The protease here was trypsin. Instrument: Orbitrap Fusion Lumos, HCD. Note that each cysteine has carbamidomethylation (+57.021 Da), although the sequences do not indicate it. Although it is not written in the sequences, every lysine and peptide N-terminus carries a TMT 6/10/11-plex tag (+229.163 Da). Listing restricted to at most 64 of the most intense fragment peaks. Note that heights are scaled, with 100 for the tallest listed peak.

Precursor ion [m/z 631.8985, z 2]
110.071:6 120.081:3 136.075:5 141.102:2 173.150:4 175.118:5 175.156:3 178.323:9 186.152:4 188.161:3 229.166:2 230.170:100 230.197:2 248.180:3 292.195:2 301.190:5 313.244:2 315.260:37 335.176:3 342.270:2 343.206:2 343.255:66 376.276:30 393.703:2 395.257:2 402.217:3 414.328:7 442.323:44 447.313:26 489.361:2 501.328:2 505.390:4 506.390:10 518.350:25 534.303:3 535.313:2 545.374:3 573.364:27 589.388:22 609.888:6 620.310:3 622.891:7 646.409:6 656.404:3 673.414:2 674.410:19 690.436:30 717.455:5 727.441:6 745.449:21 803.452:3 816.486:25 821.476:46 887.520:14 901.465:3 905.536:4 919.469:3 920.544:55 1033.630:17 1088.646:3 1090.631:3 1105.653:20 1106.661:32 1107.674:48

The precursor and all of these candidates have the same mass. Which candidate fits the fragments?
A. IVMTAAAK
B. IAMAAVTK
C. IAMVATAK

Which one? A, IVMTAAAK.

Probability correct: 0.99
Matched peaks: {"tag ion": 230.17, "b1": 343.26, "y7": 920.54, "y6": 821.48, "b2": 442.32, "a1": 315.26, "y5": 690.44, "y1": 376.28, "b3": 573.36, "y2": 447.31, "y3": 518.35, "b6": 816.49, "y4": 589.39, "b5": 745.45, "b4": 674.41, "b7": 887.52, "precursor-H2O++": 622.89, "a2": 414.33, "b5-H2O": 727.44, "a5": 717.46, "a3": 545.37, "b4-H2O": 656.40, "y3-NH3": 501.33, "y5-NH3": 673.41}